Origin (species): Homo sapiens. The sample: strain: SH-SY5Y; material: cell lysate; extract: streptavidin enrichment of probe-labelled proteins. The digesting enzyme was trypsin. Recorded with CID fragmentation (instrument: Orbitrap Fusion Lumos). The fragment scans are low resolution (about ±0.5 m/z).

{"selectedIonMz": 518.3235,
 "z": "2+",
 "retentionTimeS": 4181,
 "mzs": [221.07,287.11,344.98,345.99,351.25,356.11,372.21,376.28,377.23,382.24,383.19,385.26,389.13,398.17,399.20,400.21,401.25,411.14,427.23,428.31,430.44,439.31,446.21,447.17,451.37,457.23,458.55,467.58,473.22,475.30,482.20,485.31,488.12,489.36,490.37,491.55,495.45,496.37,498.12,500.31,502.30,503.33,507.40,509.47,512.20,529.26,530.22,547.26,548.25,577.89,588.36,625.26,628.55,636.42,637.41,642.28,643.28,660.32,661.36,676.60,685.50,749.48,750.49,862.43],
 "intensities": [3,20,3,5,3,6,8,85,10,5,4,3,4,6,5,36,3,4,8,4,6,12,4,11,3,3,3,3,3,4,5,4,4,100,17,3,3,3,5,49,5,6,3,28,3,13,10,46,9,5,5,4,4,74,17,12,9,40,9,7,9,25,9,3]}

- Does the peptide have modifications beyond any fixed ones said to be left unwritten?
  Reportable modification: yes; a TMT 6/10/11-plex tag on K7.

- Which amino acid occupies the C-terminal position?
  Lysine (K).

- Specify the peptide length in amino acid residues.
  A total of 7 residues.

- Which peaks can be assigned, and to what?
  y2: 489.36
y1: 376.28
y3: 636.42
b5: 547.26
b6: 660.32
b4: 400.21
precursor-H2O^2: 509.47
y4: 749.48
b3: 287.11
y3 isotope: 637.41
y2 isotope: 490.37
b5-H2O: 529.26
b6-H2O: 642.28
y5^2: 439.31
y1 isotope: 377.23
b6 isotope: 661.36
y4 isotope: 750.49
b5 isotope: 548.25
a4: 372.21
b4-H2O: 382.24
b4 isotope: 401.25

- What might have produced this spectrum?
  TGQLFLK[+229.1629]
Conf.: 99%

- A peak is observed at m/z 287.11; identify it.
  m/z 287.11 represents b3, namely the first 3 residues (TGQ), charge 1+.

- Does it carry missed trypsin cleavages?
  There are none.